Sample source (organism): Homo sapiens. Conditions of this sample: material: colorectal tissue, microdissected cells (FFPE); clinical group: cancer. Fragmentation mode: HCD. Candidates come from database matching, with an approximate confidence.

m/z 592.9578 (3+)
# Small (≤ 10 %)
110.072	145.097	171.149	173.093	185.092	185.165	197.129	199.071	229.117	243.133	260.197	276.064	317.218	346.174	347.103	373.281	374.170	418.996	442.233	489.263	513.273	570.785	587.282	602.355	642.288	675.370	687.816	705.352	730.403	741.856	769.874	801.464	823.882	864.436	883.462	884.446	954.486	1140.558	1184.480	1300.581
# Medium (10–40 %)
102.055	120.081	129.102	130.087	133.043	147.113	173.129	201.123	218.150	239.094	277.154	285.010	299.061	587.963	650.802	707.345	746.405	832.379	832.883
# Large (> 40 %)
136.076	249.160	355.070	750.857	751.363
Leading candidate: LYSLC[Carbamidomethyl]DAAHAQTEVAK
Match confidence: 99%
Elemental formula: C76H121N21O26S
Theoretical neutral mass: 1775.8512 Da
Matched intensity: 67%
Protein: Mitochondrial import receptor subunit TOM70 (TOMM70, O94826)
Protein positions: 584-599
Measured neutral mass: 1775.852 Da
Order taken from the database: Q11-E13
What each peak is: imm(E) (102.055), imm(H) (110.072), y1-H2O (129.102), y1-NH3 (130.087), imm(C(cam)) (133.043), imm(Y) (136.076), y1 (147.113), y2-NH3 (201.123), y2 (218.150), internal-EV (229.117), a2 (249.160), internal-C[Carbamidomethyl]D (276.064), b2 (277.154), y3 (317.218), b3-H2O (346.174), internal-C[Carbamidomethyl]DA (347.103), y8^2 (442.233), y10^2 (513.273), y11^2 (570.785), precursor-NH3^3 (587.282), y12-NH3^2 (642.288), y12^2 (650.802), y6 (675.370), y13^2 (707.345), y14-H2O^2 (741.856), y7 (746.405), y14^2 (750.857), y14^2 M+1 (751.363), y15-NH3^2 (823.882), y15^2 (832.379), y15^2 M+1 (832.883), y8 (883.462), y9 (954.486), y11 (1140.558), y12 (1300.581)